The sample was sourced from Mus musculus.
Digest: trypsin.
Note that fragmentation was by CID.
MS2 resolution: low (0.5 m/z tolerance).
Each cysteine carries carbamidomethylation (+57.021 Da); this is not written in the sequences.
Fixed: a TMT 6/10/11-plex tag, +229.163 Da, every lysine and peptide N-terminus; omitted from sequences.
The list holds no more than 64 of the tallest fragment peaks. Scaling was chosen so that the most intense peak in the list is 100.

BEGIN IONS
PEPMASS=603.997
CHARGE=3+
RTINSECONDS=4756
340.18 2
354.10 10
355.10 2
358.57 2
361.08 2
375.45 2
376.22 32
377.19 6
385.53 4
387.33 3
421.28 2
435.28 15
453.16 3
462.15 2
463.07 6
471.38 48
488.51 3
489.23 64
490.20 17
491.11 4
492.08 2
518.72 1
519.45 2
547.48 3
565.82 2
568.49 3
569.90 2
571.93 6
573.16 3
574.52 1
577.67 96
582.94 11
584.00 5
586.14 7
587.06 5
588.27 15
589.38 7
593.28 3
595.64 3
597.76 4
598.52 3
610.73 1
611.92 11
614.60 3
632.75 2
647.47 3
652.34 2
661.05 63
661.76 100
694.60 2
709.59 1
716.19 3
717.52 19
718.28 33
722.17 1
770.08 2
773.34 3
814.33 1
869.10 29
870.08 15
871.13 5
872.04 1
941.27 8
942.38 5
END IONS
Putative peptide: GCCYVPAGQVLK (prob. 0.99)
PTMs: only the fixed ones | Intensity explained: 54% | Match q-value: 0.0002 | Species: Mus musculus
Interpreted peaks: y_1+ 376.22, y_1+ M+1 377.19, b_5++ 435.28, y_7++ 471.38, y_2+ 489.23, y_2+ M+1 490.20, y_3+ 588.27, y_3+ M+1 589.38, b_9++ 611.92, b_10++ 661.76, b_11++ 718.28, y_5+ 773.34, b_5+ 869.10, b_5+ M+1 870.08